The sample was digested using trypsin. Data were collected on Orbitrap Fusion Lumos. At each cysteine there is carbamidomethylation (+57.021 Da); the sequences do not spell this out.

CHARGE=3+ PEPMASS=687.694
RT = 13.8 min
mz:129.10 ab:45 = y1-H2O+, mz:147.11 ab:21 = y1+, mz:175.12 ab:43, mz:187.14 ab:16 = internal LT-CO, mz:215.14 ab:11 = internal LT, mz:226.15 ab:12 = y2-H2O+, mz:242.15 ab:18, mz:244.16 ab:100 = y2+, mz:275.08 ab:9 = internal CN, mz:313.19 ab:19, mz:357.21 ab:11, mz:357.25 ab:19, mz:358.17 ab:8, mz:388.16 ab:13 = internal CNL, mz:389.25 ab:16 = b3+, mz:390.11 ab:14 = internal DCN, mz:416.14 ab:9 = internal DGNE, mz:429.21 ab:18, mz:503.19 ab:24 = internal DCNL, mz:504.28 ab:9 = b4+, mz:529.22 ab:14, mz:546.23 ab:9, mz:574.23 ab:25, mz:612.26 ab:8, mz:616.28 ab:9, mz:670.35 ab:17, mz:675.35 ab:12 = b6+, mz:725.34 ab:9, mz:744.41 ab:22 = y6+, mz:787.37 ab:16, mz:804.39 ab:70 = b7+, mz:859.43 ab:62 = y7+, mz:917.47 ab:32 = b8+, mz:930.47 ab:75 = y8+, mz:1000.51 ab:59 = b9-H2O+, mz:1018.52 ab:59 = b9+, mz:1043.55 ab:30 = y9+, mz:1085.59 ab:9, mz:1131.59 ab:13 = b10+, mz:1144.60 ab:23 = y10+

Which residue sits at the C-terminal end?
K, that is, lysine.

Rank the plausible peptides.
KFLDGNELTLADCNLLPK (confidence 99%)

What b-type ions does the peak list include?
b3, b4, b6, b7, b8, b9 and b10.

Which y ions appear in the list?
y1, y2, y6, y7, y8, y9 and y10.

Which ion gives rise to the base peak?
The peak at m/z 244.16 is assigned to y2+, which represents the last 2 residues (PK), charge 1+.

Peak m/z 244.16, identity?
m/z 244.16 is y2+: the last 2 residues (PK), charge 1+.